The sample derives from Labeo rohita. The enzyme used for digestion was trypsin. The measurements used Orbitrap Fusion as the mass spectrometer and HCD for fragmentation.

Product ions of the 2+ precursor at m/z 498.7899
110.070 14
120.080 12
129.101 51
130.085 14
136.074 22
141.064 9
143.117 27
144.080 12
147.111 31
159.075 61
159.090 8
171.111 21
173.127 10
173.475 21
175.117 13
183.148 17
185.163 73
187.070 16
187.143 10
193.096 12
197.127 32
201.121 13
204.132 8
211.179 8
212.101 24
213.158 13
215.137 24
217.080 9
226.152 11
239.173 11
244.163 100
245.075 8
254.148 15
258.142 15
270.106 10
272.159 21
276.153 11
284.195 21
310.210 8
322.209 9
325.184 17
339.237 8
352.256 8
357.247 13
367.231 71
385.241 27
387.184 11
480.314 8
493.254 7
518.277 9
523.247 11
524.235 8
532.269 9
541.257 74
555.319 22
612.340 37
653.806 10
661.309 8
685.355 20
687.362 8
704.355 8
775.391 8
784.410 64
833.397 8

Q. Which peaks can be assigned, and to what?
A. 129.10: y1-H2O | 130.09: y1-NH3 | 147.11: y1 | 185.16: a2 | 213.16: b2 | 226.15: y2-H2O | 244.16: y2 | 310.21: b3 | 325.18: internal IPN | 541.26: internal PNLTD | 687.36: y6 | 784.41: y7

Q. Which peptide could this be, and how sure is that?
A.
1) VIPNLTDPK | 98%

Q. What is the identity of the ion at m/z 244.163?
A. It is y2 at m/z 244.163: the last 2 residues (PK), charge 1+.

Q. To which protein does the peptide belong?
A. Calpastatin (H4Q32_019634, A0ABQ8LNR3), residues 693 to 701 (shared; other genes: 1).

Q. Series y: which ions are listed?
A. y1, y2, y6 and y7.